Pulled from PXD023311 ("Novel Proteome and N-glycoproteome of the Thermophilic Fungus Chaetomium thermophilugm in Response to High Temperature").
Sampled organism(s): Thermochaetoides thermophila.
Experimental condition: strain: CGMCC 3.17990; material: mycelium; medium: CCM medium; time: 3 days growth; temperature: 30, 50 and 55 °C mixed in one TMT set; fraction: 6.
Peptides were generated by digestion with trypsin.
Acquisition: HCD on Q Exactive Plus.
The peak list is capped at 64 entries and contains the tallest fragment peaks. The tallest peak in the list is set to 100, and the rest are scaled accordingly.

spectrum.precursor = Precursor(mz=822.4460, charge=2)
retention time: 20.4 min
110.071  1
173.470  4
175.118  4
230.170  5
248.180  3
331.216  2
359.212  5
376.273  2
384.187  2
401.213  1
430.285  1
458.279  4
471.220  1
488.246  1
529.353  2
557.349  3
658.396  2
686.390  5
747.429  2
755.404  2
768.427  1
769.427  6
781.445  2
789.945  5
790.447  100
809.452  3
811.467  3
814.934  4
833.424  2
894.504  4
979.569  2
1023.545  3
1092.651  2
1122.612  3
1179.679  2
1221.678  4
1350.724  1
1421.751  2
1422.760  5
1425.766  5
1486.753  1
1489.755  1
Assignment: [TMT6plex]-EVVEM[Oxidation]PLLSPER
How sure: 0.99
Runners-up: none
Formula: C69[13C]4H123N16[15N]O23S
Theoretical neutral mass: 1642.8803 Da
Precursor error: -1.7 ppm
Explained intensity: 79%
Backbone bonds with an ion: 8 of 11
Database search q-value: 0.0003
Measured neutral mass: 1642.877 Da
Peak labels: y1 = 175.12, tag ion = 230.17, a1 = 331.22, b1 = 359.21, y3-NH3 = 384.19, y3 = 401.21, a2 = 430.29, b2 = 458.28, y4-NH3 = 471.22, y4 = 488.25, a3 = 529.35, b3 = 557.35, a4 = 658.40, b4 = 686.39, b5-CH4SO = 769.43, prec-CH4SO++ = 790.45, y7 = 811.47, b5 = 833.42, y8-CH4SO = 894.50, b7-CH4SO = 979.57, y9-CH4SO = 1023.55, b8-CH4SO = 1092.65, y10-CH4SO = 1122.61, b9-CH4SO = 1179.68, y11-CH4SO = 1221.68